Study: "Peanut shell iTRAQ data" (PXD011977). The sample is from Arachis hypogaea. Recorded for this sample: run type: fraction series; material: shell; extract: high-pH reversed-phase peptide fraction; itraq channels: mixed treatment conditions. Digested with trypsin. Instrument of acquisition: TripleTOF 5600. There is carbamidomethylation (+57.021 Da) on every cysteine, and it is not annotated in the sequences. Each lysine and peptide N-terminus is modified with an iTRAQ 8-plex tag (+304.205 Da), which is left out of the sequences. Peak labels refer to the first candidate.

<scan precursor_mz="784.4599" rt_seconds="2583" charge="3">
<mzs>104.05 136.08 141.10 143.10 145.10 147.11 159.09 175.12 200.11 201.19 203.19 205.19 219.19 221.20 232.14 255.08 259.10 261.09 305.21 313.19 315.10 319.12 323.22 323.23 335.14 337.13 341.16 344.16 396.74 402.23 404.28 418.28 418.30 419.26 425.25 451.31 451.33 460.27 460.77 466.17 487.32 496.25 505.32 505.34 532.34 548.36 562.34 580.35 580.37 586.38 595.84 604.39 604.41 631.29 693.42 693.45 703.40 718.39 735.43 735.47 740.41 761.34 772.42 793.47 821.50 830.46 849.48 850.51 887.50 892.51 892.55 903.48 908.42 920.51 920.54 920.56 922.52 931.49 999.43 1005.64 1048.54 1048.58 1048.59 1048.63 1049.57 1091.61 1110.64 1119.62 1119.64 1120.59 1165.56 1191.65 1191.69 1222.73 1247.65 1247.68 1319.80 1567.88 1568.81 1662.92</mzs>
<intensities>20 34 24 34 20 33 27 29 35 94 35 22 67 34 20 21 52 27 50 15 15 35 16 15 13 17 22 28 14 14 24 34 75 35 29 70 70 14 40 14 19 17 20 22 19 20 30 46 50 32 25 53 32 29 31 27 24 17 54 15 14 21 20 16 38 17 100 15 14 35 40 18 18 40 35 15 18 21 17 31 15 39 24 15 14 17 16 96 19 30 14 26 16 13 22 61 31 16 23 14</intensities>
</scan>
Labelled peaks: y_2 +EK = 580.37 | y_3 +I = 693.45 | y_4 +Q = 821.50 | y_5 +A = 892.55 | y_6 +L = 1005.64 | b_1 +I = 418.30 | b_3 +SV = 604.39 | b_4 +M = 735.43 | b_6 +GG = 849.48 | b_7 +A = 920.51 | b_8 +Q = 1048.58 | b_9 +A = 1119.62 | b_11 +AG = 1247.68 | y_2-18 = 562.34 | b_2-18 = 487.32 | b_3-18 = 586.38 | int(AAG) = 200.11 | Imm-M = 104.05 | intact tag = 305.21
ID: ISVMGGAQAAGVLAQIEK
Confidence in the match: 0.99
Other candidates: none close
Modified residues: only the fixed ones; Elemental formula: C89[13C]14H179N27[15N]2O30S; Calculated mass: 2350.3504 Da; Matched intensity: 30%; Bond coverage: 13 of 17; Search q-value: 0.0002; From protein: methylcrotonoyl-CoA carboxylase (Ahy_B10g103347, A0A444X3D6); Location: 502-519; Protein's organism: Arachis hypogaea; Measured neutral mass: 2350.358 Da